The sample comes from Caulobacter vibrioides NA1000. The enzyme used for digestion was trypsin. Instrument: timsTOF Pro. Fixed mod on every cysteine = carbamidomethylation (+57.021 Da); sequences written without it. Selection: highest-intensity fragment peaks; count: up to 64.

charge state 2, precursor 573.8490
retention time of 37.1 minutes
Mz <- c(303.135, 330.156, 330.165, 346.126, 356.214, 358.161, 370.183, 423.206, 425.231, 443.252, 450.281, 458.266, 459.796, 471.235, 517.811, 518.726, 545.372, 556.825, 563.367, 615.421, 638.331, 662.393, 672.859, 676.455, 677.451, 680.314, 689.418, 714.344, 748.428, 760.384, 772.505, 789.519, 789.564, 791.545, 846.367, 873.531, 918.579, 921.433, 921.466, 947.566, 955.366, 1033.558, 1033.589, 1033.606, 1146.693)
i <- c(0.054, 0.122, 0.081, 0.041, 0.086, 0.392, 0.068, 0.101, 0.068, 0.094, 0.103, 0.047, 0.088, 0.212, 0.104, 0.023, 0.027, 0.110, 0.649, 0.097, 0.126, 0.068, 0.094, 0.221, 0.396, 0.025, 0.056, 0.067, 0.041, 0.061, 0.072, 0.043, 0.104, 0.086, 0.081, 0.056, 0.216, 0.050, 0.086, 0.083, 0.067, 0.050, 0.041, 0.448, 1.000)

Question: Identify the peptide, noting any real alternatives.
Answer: IDEIILFKR
Estimated probability: 0.99

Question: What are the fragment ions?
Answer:
330.165,a3
358.161,b3
450.281,y3
459.796,y7^2
563.367,y4
676.455,y5
772.505,y6-NH3
918.579,y7
1033.606,y8
1146.693,parent

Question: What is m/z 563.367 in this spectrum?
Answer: It is y4 at m/z 563.367: the last 4 residues (LFKR), charge 1+.